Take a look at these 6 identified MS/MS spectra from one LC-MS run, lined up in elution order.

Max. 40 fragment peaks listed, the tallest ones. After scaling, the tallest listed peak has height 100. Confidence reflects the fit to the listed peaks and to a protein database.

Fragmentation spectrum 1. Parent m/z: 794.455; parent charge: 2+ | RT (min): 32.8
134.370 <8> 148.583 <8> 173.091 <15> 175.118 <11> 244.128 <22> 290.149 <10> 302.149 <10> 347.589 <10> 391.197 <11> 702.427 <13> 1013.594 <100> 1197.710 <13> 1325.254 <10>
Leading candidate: TAAFAIPIIHQLHR - high
Identified fragments:
134.370 <8> [unassigned] 148.583 <8> [unassigned] 173.091 <15> [b(2)] 175.118 <11> [y(1)] 244.128 <22> [b(3)] 290.149 <10> [int(AAF)] 302.149 <10> [unassigned] 347.589 <10> [unassigned] 391.197 <11> [b(4)] 702.427 <13> [int(PIIHQL)] 1013.594 <100> [y(8)] 1197.710 <13> [y(10)] 1325.254 <10> [unassigned]

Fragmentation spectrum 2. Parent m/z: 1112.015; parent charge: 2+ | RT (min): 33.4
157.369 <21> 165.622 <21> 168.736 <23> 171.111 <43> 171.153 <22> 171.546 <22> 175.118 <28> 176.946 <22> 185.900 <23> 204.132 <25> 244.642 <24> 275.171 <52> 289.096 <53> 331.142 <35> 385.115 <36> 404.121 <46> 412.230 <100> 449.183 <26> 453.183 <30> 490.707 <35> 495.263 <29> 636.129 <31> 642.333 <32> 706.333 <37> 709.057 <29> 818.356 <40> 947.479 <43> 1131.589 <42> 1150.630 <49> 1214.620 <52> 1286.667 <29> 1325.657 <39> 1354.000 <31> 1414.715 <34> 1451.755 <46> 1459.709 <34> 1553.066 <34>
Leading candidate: VAC[Carbamidomethyl]QDATAQM[Oxidation]ALLQFM[Oxidation]HAGK - high
Identified fragments:
157.369 <21> [unassigned] 165.622 <21> [unassigned] 168.736 <23> [unassigned] 171.111 <43> [b(2)] 171.153 <22> [unassigned] 171.546 <22> [unassigned] 175.118 <28> [unassigned] 176.946 <22> [unassigned] 185.900 <23> [unassigned] 204.132 <25> [y(2)] 244.642 <24> [unassigned] 275.171 <52> [y(3)] 289.096 <53> [unassigned] 331.142 <35> [b(3)] 385.115 <36> [unassigned] 404.121 <46> [int(C[Carbamidomethyl]QD)] 412.230 <100> [y(4)] 449.183 <26> [unassigned] 453.183 <30> [unassigned] 490.707 <35> [unassigned] 495.263 <29> [y(5)-CH4SO] 636.129 <31> [unassigned] 642.333 <32> [y(6)-CH4SO] 706.333 <37> [y(6)] 709.057 <29> [unassigned] 818.356 <40> [unassigned] 947.479 <43> [y(8)] 1131.589 <42> [y(10)] 1150.630 <49> [unassigned] 1214.620 <52> [unassigned] 1286.667 <29> [unassigned] 1325.657 <39> [unassigned] 1354.000 <31> [unassigned] 1414.715 <34> [unassigned] 1451.755 <46> [unassigned] 1459.709 <34> [unassigned] 1553.066 <34> [unassigned]

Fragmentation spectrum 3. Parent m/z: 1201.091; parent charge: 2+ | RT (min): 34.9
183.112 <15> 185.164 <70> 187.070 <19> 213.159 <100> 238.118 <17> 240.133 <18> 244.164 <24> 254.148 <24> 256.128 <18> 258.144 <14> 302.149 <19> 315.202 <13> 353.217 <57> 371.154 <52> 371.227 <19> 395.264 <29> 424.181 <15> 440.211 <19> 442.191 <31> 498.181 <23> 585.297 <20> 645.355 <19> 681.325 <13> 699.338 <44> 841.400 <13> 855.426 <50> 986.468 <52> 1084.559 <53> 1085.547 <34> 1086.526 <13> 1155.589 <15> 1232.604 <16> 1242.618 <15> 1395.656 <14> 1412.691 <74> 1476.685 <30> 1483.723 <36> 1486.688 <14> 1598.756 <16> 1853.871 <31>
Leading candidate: VIISAPSADAPM[Oxidation]FVMGVNHETAK - high
Identified fragments:
183.112 <15> [unassigned] 185.164 <70> [a(2)] 187.070 <19> [int(AD)] 213.159 <100> [b(2)] 238.118 <17> [int(SAP-H2O)] 240.133 <18> [unassigned] 244.164 <24> [unassigned] 254.148 <24> [unassigned] 256.128 <18> [int(SAP)] 258.144 <14> [unassigned] 302.149 <19> [unassigned] 315.202 <13> [unassigned] 353.217 <57> [unassigned] 371.154 <52> [int(PSAD)] 371.227 <19> [unassigned] 395.264 <29> [b(4)-H2O] 424.181 <15> [unassigned] 440.211 <19> [unassigned] 442.191 <31> [int(PSADA)] 498.181 <23> [unassigned] 585.297 <20> [y(5)] 645.355 <19> [unassigned] 681.325 <13> [y(6)-H2O] 699.338 <44> [y(6)] 841.400 <13> [unassigned] 855.426 <50> [y(8)] 986.468 <52> [y(9)] 1084.559 <53> [unassigned] 1085.547 <34> [unassigned] 1086.526 <13> [unassigned] 1155.589 <15> [unassigned] 1232.604 <16> [y(11)] 1242.618 <15> [unassigned] 1395.656 <14> [unassigned] 1412.691 <74> [y(13)-CH4SO] 1476.685 <30> [y(13)] 1483.723 <36> [y(14)-CH4SO] 1486.688 <14> [unassigned] 1598.756 <16> [y(15)-CH4SO] 1853.871 <31> [y(18)-CH4SO]

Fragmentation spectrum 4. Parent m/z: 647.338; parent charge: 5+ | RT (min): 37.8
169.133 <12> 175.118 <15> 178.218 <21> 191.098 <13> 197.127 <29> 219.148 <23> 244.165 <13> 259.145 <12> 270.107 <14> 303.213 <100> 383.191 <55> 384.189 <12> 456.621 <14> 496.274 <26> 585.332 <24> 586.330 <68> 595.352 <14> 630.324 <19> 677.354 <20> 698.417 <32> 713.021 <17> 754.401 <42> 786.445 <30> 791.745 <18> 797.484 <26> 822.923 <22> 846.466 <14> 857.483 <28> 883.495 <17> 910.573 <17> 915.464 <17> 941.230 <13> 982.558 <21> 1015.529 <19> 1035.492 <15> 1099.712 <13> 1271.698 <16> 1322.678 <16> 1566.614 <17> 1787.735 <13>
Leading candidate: VFTLAESLGGVESLANHPALMTHASIPADKR - high
Identified fragments:
169.133 <12> [unassigned] 175.118 <15> [y(1)] 178.218 <21> [unassigned] 191.098 <13> [unassigned] 197.127 <29> [unassigned] 219.148 <23> [a(2)] 244.165 <13> [unassigned] 259.145 <12> [unassigned] 270.107 <14> [unassigned] 303.213 <100> [y(2)] 383.191 <55> [unassigned] 384.189 <12> [unassigned] 456.621 <14> [unassigned] 496.274 <26> [unassigned] 585.332 <24> [unassigned] 586.330 <68> [y(5)] 595.352 <14> [unassigned] 630.324 <19> [unassigned] 677.354 <20> [y(19)³⁺] 698.417 <32> [unassigned] 713.021 <17> [unassigned] 754.401 <42> [y(14)²⁺] 786.445 <30> [y(7)] 791.745 <18> [unassigned] 797.484 <26> [unassigned] 822.923 <22> [y(15)²⁺] 846.466 <14> [unassigned] 857.483 <28> [y(8)] 883.495 <17> [unassigned] 910.573 <17> [unassigned] 915.464 <17> [y(17)²⁺] 941.230 <13> [unassigned] 982.558 <21> [unassigned] 1015.529 <19> [y(19)²⁺] 1035.492 <15> [unassigned] 1099.712 <13> [unassigned] 1271.698 <16> [unassigned] 1322.678 <16> [y(12)-NH3] 1566.614 <17> [unassigned] 1787.735 <13> [unassigned]

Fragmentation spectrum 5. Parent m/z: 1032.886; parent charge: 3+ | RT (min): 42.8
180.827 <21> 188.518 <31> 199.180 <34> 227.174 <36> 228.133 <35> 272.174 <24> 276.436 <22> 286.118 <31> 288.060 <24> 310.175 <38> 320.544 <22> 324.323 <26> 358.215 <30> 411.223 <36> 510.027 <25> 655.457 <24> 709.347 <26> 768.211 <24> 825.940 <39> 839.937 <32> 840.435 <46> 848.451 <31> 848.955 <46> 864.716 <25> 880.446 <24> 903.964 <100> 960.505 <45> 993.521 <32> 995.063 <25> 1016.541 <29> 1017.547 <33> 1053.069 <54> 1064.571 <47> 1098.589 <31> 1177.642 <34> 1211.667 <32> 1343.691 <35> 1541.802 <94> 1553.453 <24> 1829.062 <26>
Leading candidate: IIADDRPLFGIC[Carbamidomethyl]LGHQIIALANGVQTYK - high
Identified fragments:
180.827 <21> [unassigned] 188.518 <31> [unassigned] 199.180 <34> [a(2)] 227.174 <36> [b(2)] 228.133 <35> [int(VQ)] 272.174 <24> [unassigned] 276.436 <22> [unassigned] 286.118 <31> [unassigned] 288.060 <24> [unassigned] 310.175 <38> [y(2)] 320.544 <22> [unassigned] 324.323 <26> [unassigned] 358.215 <30> [unassigned] 411.223 <36> [y(3)] 510.027 <25> [unassigned] 655.457 <24> [unassigned] 709.347 <26> [unassigned] 768.211 <24> [unassigned] 825.940 <39> [unassigned] 839.937 <32> [b(15)²⁺] 840.435 <46> [b(15)²⁺ isotope] 848.451 <31> [unassigned] 848.955 <46> [unassigned] 864.716 <25> [unassigned] 880.446 <24> [y(8)] 903.964 <100> [b(16)²⁺] 960.505 <45> [b(17)²⁺] 993.521 <32> [y(9)] 995.063 <25> [unassigned] 1016.541 <29> [unassigned] 1017.547 <33> [unassigned] 1053.069 <54> [unassigned] 1064.571 <47> [y(10)] 1098.589 <31> [b(10)] 1177.642 <34> [y(11)] 1211.667 <32> [b(11)] 1343.691 <35> [unassigned] 1541.802 <94> [b(14)] 1553.453 <24> [unassigned] 1829.062 <26> [unassigned]

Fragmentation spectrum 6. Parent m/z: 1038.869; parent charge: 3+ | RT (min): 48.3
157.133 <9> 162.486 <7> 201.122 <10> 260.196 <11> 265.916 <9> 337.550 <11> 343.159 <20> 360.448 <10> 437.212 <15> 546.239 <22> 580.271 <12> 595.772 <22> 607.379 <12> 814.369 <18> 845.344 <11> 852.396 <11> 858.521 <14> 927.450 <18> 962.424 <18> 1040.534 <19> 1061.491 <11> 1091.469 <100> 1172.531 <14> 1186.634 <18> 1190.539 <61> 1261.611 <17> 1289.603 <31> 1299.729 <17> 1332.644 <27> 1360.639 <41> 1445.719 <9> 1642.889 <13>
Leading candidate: ESFNRDNVEVVAINDLLDVDHLAYLLK - high
Identified fragments:
157.133 <9> [unassigned] 162.486 <7> [unassigned] 201.122 <10> [unassigned] 260.196 <11> [y(2)] 265.916 <9> [unassigned] 337.550 <11> [unassigned] 343.159 <20> [int(NVE)] 360.448 <10> [unassigned] 437.212 <15> [int(DHLA)] 546.239 <22> [b(9)²⁺] 580.271 <12> [unassigned] 595.772 <22> [b(10)²⁺] 607.379 <12> [y(5)] 814.369 <18> [unassigned] 845.344 <11> [b(7)-H2O] 852.396 <11> [unassigned] 858.521 <14> [unassigned] 927.450 <18> [unassigned] 962.424 <18> [b(8)] 1040.534 <19> [unassigned] 1061.491 <11> [unassigned] 1091.469 <100> [b(9)] 1172.531 <14> [b(10)-H2O] 1186.634 <18> [y(10)] 1190.539 <61> [b(10)] 1261.611 <17> [a(11)] 1289.603 <31> [b(11)] 1299.729 <17> [y(11)] 1332.644 <27> [a(12)] 1360.639 <41> [b(12)] 1445.719 <9> [unassigned] 1642.889 <13> [unassigned]

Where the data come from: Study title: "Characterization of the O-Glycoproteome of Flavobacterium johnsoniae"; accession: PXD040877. This one is from Flavobacterium johnsoniae UW101. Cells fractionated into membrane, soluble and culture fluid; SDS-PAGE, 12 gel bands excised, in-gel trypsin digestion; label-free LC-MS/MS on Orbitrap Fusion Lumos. Sample details: strain: UW101; material: soluble fraction; extract: SDS-PAGE gel bands, trypsin digest. The enzyme used for digestion was trypsin. The instrument was Orbitrap Fusion Lumos.